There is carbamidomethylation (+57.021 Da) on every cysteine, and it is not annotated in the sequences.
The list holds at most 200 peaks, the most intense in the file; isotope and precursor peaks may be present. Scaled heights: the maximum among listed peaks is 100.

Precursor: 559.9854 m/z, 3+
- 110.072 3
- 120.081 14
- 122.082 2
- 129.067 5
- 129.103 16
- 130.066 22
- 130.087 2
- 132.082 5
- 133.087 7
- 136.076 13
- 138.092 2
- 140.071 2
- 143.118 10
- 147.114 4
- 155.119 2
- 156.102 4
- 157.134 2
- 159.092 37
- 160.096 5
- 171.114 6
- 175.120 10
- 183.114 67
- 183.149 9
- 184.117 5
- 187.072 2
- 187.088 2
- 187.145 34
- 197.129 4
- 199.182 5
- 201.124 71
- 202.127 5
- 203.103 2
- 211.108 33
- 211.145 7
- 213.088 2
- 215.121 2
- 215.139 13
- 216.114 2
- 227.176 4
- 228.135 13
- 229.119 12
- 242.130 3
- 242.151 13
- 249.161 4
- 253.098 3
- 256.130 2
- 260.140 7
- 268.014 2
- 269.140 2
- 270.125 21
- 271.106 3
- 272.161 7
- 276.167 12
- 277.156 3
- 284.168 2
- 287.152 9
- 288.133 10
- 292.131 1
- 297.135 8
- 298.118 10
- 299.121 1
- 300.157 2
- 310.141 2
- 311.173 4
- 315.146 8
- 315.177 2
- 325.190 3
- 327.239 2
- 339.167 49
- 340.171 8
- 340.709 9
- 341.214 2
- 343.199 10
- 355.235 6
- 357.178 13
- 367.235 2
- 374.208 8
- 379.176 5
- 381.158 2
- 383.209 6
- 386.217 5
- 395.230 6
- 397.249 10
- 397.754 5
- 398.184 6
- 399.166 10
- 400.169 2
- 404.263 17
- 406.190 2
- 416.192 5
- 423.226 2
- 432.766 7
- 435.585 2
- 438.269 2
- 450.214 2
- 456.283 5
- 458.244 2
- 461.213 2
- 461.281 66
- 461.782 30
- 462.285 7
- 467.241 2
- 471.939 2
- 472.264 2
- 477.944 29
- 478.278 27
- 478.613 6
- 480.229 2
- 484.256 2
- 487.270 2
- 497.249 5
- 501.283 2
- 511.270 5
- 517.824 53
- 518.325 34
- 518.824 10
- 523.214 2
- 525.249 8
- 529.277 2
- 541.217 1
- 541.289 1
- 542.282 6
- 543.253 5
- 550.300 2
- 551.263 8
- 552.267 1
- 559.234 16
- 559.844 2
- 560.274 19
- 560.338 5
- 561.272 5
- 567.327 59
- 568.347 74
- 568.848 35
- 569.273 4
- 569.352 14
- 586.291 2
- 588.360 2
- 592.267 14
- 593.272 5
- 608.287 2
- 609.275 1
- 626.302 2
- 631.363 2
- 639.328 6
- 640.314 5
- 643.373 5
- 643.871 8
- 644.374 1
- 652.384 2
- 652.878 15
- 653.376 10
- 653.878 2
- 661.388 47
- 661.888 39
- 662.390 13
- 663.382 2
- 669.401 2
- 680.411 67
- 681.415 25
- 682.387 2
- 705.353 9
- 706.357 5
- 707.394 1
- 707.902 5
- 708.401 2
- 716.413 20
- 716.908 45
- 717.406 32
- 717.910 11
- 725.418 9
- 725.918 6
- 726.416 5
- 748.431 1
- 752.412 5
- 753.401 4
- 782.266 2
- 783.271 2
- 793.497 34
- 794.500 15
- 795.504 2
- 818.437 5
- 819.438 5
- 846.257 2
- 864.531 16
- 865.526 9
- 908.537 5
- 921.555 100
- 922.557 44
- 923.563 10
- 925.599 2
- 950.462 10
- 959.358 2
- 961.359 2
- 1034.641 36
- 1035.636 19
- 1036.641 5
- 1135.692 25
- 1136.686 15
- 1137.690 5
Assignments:
GA internal	129.067
immonium Y	136.076
LG-28 internal	143.118
immonium W	159.092
immonium W 13C	160.096
LG internal	171.114
y1	175.120
TL-28 internal	187.145
TL-18 internal	197.129
IL-28 internal	199.182
a2	201.124
a2 13C	202.127
b2-18	211.108
TL internal	215.139
IL internal	227.176
VQ internal	228.135
b2	229.119
LGA internal	242.151
LY-28 internal	249.161
WT-28 internal	260.140
WT-18 internal	270.125
TLG internal	272.161
y2	276.167
LY internal	277.156
y4^2+	284.168
QW-28 internal	287.152
WT internal	288.133
QW internal	315.146
b3-18	339.167
b3-18 13C	340.171
y5^2+	340.709
y5^2+ 13C	341.214
TLGA internal	343.199
LGAI internal	355.235
b3	357.178
y6^2+	397.249
y6^2+ 13C	397.754
QWT-18 internal	398.184
y3	404.263
QWT internal	416.192
y7^2+	432.766
WTLG internal	458.244
y8^2+	461.281
y8^2+ 13C	461.782
y8^2+ 13C2	462.285
y9^2+	517.824
y9^2+ 13C	518.325
y9^2+ 13C2	518.824
b4-18	525.249
QWTL internal	529.277
b4	543.253
y4-17	550.300
y4	567.327
y10^2+	568.347
y10^2+ 13C	568.848
y10^2+ 13C2	569.352
y11-18^2+	652.384
y11-17^2+	652.878
y11-17^2+ 13C	653.376
y11-17^2+ 13C2	653.878
y11^2+	661.388
y11^2+ 13C	661.888
y11^2+ 13C2	662.390
y5-17	663.382
y5	680.411
y5 13C	681.415
y12-18^2+	716.413
y12-17^2+	716.908
y12-17^2+ 13C	717.406
y12-17^2+ 13C2	717.910
y12^2+	725.418
y12^2+ 13C	725.918
y12^2+ 13C2	726.416
b13^2+	752.412
y6	793.497
y6 13C	794.500
y6 13C2	795.504
y7	864.531
y8	921.555
y8 13C	922.557
y8 13C2	923.563
y9	1034.641
y9 13C	1035.636
y9 13C2	1036.641
y10	1135.692
y10 13C	1136.686
y10 13C2	1137.690
Candidate: EVQWTLGAILYKTR - very high, 99%
Modifications: none | Monoisotopic mass: 1676.9250 Da | From protein: Ectonucleoside triphosphate diphosphohydrolase 7 (ENTPD7, Q9NQZ7) | Position in protein: 510-523 | Taxon: Homo sapiens | Measured neutral mass: 1676.934 Da | Residues the ladder does not order: E1-V2

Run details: The sample was obtained from Homo sapiens. Proteins were digested with trypsin. Fragmentation by HCD.